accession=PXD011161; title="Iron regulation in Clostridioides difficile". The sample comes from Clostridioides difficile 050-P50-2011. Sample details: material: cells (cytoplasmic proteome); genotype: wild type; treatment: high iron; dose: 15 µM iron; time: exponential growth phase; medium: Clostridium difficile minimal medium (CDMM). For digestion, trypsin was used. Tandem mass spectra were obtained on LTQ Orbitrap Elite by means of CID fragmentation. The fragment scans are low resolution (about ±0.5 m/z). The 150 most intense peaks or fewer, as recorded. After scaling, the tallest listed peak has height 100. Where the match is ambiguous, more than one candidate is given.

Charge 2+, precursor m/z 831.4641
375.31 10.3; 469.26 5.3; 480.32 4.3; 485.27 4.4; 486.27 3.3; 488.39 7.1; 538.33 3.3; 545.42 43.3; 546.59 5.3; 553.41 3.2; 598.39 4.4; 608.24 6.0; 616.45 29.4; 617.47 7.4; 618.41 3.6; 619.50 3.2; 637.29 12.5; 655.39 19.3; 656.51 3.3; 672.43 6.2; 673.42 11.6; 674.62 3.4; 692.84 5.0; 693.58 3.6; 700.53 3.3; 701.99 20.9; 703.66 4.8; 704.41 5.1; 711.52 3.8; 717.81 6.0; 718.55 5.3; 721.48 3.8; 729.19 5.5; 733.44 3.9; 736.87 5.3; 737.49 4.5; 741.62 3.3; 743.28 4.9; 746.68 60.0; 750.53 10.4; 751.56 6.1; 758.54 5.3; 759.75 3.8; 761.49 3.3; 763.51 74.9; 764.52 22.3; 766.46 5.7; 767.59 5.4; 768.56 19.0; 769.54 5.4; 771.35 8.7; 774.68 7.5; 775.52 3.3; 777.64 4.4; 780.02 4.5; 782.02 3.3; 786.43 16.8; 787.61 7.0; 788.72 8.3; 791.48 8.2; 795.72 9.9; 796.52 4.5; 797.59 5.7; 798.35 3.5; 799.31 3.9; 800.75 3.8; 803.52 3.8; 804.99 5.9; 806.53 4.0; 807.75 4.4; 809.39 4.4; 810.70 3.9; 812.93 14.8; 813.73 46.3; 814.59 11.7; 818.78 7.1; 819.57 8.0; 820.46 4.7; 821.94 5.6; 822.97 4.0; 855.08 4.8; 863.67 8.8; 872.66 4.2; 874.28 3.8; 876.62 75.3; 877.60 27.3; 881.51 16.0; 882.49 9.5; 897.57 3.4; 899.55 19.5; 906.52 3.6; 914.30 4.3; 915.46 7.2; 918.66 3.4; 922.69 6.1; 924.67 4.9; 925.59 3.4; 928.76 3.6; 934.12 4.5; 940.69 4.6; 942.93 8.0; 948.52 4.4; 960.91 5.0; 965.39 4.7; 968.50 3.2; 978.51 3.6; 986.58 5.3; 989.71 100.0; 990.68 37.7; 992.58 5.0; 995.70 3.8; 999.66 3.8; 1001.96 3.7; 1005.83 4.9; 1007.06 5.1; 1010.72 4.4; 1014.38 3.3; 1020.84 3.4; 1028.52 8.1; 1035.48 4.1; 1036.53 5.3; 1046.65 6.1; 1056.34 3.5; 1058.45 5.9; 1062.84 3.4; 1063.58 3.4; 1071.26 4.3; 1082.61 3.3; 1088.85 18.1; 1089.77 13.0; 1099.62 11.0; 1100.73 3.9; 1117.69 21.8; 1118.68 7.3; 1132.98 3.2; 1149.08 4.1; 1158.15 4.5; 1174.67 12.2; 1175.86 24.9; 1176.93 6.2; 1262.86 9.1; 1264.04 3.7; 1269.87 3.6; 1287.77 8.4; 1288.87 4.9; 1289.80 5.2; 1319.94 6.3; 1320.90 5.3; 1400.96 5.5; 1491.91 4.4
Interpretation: GIGN[+0.9840]GSSVIIFAGIISR [probable, 95%]
PTMs: deamidation on N4; Matched intensity: 56%; Cleavages seen: 12 of 16; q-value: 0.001; Protein: Protein translocase subunit SecY (prlA, A0AAX3H4F5); Position in protein: 170-186; Species: Clostridioides difficile; Precursor neutral mass: 1660.914 Da; Residues the ladder does not order: G1-I2, G3-N4, I15-R17
Peaks accounted for: y3 375.31, y4 488.39, y5 545.42, y6 616.45, y7 763.51, y8 876.62, y9 989.71, y10 1088.85, y11 1175.86, y12 1262.86, y13 1319.94, y15 1491.91, y15++ 746.68, b8 673.42, b9 786.43, b10 899.55, b11 1046.65, b12 1117.69, b13 1174.67, b14 1287.77, b6-H2O 469.26, b8-H2O 655.39, b9-H2O 768.56, b10-H2O 881.51, b11-H2O 1028.52, b12-H2O 1099.62, y5 iso1 546.59, y6 iso1 617.47, b8-H2O iso1 656.51, y7 iso1 764.52, b9 iso1 787.61, y8 iso1 877.60, y9 iso1 990.68, y10 iso1 1089.77, b12 iso1 1118.68, y11 iso1 1176.93, y12 iso1 1264.04, b14 iso1 1288.87, y13 iso1 1320.90